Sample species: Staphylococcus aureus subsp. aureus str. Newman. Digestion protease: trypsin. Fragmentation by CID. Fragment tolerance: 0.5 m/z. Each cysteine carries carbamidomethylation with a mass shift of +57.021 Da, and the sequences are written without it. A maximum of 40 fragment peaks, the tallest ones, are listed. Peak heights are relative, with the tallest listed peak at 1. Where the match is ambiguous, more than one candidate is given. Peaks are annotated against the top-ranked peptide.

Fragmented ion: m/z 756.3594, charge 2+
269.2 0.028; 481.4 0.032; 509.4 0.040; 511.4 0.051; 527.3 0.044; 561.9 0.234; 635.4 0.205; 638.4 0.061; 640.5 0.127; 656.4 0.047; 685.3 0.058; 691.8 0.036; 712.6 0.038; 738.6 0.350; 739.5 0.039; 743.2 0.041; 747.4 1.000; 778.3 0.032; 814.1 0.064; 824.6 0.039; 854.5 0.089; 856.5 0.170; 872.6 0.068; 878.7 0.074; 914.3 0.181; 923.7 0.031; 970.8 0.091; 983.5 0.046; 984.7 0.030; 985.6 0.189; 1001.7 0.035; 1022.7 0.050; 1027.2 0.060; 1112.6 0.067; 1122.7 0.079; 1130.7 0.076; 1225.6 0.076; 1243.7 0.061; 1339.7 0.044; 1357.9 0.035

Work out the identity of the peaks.
* 269.2 = y2
* 509.4 = b4-H2O
* 511.4 = y4
* 527.3 = b4
* 561.9 = y9++
* 635.4 = y10++
* 638.4 = b5-H2O
* 640.5 = y5
* 656.4 = b5
* 747.4 = p-H2O++
* 854.5 = b7-H2O
* 856.5 = y7
* 872.6 = b7
* 983.5 = b8-H2O
* 984.7 = b8-H2O 13C
* 985.6 = y8
* 1112.6 = b9-H2O
* 1122.7 = y9
* 1130.7 = b9
* 1225.6 = b10-H2O
* 1243.7 = b10
* 1339.7 = b11-H2O

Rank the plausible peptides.
* ELFHETDEEINK(+8.01) [near certain, 99%]

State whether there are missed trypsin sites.
No missed cleavages.

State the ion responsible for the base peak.
m/z 747.4, ion p-H2O++, the whole peptide after loss of water.

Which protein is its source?
Triosephosphate isomerase (tpiA, A6QF83), residues 102 to 113.

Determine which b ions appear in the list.
b4, b5, b7, b9 and b10.